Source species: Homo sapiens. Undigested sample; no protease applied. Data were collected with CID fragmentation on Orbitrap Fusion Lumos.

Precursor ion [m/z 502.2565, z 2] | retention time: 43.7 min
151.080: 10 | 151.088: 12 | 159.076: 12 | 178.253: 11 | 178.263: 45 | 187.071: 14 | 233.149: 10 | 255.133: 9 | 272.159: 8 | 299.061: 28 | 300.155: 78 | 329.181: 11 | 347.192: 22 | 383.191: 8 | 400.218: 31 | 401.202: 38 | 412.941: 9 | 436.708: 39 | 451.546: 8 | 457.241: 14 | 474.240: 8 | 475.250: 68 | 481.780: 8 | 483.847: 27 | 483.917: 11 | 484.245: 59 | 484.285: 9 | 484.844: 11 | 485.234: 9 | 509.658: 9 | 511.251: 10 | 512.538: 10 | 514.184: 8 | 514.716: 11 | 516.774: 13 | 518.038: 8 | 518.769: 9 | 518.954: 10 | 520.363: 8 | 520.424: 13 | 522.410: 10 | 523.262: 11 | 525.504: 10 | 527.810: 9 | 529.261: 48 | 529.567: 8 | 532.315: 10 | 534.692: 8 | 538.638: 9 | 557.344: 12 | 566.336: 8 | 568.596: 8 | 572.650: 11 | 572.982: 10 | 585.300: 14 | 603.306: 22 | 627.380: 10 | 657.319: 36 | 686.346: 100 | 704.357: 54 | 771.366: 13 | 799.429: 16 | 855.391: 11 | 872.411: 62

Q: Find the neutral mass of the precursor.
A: Neutral mass: 1002.498 Da; formula: (m/z − 1.00728) × 2.

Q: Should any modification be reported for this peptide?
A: The answer is no.

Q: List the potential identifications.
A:
1. DAITQQNTI 0.99

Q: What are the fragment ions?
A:
* 686.346 = y6-H2O
* 300.155 = b3
* 475.250 = y4
* 872.411 = b8
* 704.357 = y6
* 529.261 = b5
* 401.202 = b4
* 657.319 = b6
* 347.192 = y3
* 603.306 = y5
* 799.429 = y7-H2O
* 457.241 = y4-H2O
* 585.300 = y5-H2O
* 187.071 = b2
* 771.366 = b7
* 159.076 = a2
* 329.181 = y3-H2O
* 855.391 = b8-NH3
* 233.149 = y2
* 511.251 = b5-H2O
* 272.159 = a3
* 383.191 = b4-H2O

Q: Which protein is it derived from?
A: PRKC apoptosis WT1 regulator protein (PAWR, Q96IZ0), residues 191 to 199.